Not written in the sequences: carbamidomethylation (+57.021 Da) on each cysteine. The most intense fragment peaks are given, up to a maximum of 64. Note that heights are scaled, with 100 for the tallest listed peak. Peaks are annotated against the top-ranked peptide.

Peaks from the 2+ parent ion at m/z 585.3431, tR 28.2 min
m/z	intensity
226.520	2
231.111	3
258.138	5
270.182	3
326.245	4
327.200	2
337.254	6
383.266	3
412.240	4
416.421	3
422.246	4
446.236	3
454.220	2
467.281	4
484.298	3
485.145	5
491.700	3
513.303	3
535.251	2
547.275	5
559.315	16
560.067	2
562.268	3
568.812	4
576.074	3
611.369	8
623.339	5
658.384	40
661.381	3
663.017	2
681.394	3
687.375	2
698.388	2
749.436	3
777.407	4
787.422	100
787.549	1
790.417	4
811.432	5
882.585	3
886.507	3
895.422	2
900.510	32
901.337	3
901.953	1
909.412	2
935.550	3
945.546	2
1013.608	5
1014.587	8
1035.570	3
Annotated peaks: y5 = 559.32 | y6 = 658.38 | y7 = 787.42 | y8 = 900.51 | y9 = 1013.61 | b3 = 270.18 | b4 = 383.27 | b6 = 611.37
Best candidate: GVLIEVSPTVR
Conf.: 99%
Could also be: none close
PTMs: none
Monoisotopic mass: 1168.6816 Da
Precursor mass error: -8.5 ppm
Explained intensity: 60%
Bonds covered: 5 of 10
Protein's organism: Periconia digitata
Precursor neutral mass: 1168.672 Da
Order taken from the database: G1-V2, S7-R11

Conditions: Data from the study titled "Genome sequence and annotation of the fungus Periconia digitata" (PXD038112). Source species: Periconia digitata. Experimental condition: strain: Y3 (CNCM I-4278); material: mycelium. The protein sample was treated with trypsin for digestion. Instrument: timsTOF Pro.